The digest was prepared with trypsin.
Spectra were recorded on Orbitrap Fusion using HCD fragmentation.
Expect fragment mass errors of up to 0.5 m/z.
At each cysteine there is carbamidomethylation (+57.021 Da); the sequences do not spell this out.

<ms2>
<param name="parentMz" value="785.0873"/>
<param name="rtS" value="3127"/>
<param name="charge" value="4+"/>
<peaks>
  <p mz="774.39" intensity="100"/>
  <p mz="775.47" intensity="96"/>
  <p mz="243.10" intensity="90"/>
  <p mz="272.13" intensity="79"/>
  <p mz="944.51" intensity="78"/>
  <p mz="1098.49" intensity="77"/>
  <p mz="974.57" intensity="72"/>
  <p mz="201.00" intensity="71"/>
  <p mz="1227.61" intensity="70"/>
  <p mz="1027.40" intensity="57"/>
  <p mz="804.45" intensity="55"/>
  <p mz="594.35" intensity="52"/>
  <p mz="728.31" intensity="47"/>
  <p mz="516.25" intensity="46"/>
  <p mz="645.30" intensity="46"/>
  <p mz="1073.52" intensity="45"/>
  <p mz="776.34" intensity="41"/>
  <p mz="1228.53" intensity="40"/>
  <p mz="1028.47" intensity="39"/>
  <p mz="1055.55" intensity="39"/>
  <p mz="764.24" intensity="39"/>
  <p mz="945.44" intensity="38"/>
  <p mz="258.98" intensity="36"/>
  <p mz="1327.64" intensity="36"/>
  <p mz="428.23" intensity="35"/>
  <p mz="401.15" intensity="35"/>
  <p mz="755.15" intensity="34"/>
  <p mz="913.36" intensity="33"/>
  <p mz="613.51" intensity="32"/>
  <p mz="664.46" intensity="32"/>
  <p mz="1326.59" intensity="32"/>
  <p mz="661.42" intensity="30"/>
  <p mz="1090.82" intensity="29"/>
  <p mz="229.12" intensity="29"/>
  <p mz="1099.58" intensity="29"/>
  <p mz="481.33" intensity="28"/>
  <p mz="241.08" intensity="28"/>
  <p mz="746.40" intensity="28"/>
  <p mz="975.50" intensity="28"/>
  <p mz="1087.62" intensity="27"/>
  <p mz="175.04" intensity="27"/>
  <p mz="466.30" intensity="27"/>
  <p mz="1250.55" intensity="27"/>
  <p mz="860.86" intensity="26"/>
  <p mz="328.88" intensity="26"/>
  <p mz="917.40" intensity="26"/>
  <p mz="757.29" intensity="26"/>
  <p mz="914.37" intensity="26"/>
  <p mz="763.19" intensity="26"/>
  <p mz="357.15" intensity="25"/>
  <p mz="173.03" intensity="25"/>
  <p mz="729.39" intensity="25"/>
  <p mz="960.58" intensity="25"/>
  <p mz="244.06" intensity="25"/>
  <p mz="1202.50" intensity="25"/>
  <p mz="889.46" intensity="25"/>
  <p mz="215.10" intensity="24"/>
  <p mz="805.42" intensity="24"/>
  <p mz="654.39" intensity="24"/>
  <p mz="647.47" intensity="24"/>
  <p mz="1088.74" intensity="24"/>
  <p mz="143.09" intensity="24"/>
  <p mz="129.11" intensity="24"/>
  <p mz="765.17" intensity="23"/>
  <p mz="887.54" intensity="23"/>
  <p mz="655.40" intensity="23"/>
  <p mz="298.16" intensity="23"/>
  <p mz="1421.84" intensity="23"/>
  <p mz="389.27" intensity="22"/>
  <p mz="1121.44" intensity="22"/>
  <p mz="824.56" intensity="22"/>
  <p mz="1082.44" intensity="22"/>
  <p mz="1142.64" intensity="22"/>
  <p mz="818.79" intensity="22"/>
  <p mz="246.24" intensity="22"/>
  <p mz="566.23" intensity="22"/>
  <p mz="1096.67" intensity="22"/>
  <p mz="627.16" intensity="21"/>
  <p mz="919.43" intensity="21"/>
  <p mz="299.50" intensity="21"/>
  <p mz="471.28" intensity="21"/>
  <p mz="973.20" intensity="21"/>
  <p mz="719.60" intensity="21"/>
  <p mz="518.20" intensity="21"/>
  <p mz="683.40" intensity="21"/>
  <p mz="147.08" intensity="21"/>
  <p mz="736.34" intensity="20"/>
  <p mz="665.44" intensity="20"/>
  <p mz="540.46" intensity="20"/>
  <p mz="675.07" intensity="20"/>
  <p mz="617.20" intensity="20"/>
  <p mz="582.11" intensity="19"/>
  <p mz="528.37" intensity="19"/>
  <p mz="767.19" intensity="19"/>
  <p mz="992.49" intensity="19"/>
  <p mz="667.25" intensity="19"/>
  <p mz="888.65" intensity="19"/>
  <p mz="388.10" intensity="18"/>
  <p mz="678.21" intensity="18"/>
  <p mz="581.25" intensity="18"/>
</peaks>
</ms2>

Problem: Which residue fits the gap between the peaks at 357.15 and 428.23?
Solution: Measured gap 71.08 versus residue mass 71.04: a match to alanine (A).

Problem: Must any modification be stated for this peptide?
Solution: No modifications to list.

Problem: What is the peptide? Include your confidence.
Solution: AEVGAPLSPDHSEEEEEEEEGLEEDEPR [confident]

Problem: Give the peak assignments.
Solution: 173.03 a2; 175.04 y1; 201.00 b2 or y3^2; 272.13 y2 or a3; 357.15 b4; 401.15 y3; 428.23 b5; 516.25 y4; 581.25 b12^2; 645.30 y5; 757.29 y6-17; 774.39 y6; 804.45 b9-18; 805.42 b9-18 M+1; 887.54 y7; 919.43 b10-18; 944.51 y8; 945.44 y8 M+1; 1073.52 y9; 1202.50 y10; 1250.55 y21^2

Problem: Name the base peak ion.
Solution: m/z 774.39 corresponds to y6, i.e. the last 6 residues (EEDEPR), charge 1+.

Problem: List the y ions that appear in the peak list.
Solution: y1, y3, y4, y5, y6, y7, y8, y9, y10 and y21.

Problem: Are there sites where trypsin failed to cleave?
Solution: Missed sites: 0.